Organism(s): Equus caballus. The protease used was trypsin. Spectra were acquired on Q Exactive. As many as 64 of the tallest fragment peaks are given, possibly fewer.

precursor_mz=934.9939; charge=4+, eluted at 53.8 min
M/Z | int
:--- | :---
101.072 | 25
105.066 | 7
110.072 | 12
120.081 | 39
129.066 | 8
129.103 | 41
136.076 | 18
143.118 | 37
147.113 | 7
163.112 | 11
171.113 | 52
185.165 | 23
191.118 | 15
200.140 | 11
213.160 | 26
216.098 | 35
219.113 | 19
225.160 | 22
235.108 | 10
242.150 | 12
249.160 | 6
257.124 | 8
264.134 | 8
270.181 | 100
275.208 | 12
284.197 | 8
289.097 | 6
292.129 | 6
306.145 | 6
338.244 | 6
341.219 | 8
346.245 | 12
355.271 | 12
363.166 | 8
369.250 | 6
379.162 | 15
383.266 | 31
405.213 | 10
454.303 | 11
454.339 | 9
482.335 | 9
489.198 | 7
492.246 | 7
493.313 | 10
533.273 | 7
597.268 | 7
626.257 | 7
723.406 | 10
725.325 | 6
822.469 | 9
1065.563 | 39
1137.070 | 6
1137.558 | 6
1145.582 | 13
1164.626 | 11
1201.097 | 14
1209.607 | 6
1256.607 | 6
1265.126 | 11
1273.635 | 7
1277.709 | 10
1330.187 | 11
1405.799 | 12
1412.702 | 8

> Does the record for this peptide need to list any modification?
Yes. The peptide carries the following: carbamidomethylation on C14.

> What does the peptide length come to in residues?
Number of residues: 32.

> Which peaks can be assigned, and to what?
b3 270.181 | b2 171.113 | y1-H2O 129.103 | imm F 120.081 | y9 1065.563 | a2 143.118 | internal SQ 216.098 | b4 383.266 | internal LV 213.160 | imm Q 101.072 | internal LV-CO 185.165 | internal AF 219.113 | imm Y 136.076 | internal AF-CO 191.118 | internal SQY 379.162 | y20-NH3++ 1201.097 | y19++ 1145.582 | imm H 110.072 | y3 346.245 | a4 355.271 | y2 275.208 | y12 1405.799 | internal LQ 242.150 | y22++ 1330.187 | internal AK 200.140 | y21-NH3++ 1265.126 | y10 1164.626 | internal QYL 405.213 | y11 1277.709 | y6 723.406 | y4 493.313 | internal FS 235.108 | a5 454.339 | b5 482.335 | y7 822.469 | internal FSQ 363.166 | internal QQ 257.124 | internal QY-CO 264.134 | internal LVA 284.197 | y1 147.113 | internal SQYL 492.246 | internal PFEDH 626.257 | internal QYLQ 533.273 | internal PFED 489.198 | y21++ 1273.635 | y20++ 1209.607 | internal QY 292.129 | y19-NH3++ 1137.070 | internal AFS 306.145 | internal PFEDHV 725.325 | internal QC(cam) 289.097

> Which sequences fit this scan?
GLVLVAFSQYLQQC(cam)PFEDHVKLVNEVTEFAKK
Estimated confidence: 99%

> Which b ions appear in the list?
b2, b3, b4 and b5.

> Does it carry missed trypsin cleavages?
Missed sites: 2, after K21 and K31.

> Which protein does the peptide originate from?
Albumin (ALB, P35747), residues 45 to 76.